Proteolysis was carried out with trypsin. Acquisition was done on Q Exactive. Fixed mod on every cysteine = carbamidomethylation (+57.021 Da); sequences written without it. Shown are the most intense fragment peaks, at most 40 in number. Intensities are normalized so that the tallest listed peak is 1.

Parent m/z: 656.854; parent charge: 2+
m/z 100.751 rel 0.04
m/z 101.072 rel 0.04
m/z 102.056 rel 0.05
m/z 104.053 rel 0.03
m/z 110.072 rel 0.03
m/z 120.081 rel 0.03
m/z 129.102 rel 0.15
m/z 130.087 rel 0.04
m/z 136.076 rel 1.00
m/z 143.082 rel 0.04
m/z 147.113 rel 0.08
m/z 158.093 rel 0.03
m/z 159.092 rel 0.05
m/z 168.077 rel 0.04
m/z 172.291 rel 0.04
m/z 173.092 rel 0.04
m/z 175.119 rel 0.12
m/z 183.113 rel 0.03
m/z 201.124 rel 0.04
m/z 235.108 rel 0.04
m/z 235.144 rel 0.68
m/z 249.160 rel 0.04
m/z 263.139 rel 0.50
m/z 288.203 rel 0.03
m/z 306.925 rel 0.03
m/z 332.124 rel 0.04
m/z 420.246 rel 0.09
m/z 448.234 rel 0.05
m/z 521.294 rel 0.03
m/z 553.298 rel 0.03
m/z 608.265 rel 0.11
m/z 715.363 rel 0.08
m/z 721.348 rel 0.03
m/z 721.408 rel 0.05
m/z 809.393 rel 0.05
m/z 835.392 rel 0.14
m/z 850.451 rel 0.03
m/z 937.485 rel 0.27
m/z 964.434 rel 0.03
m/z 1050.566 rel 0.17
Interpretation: VYLSETVTSVSK
How sure: 0.99
Mods: none | Molecular formula: C58H97N13O21 | Share of listed intensity explained: 72% | Order not fixed by the main ion series: V1-Y2, T6-V7, S9-S11
Fragment annotation: 136.076 [Y immonium], 235.144 [a2+], 263.139 [b2+], 937.485 [y9+], 1050.566 [y10+], 129.102 [y1-H2O+], 420.246 [y4+], 147.113 [y1+], 102.056 [E immonium], 721.408 [y7+], 201.124 [internal LS], 130.087 [y1-NH3+], 850.451 [y8+], 521.294 [y5+], 183.113 [internal LS-H2O]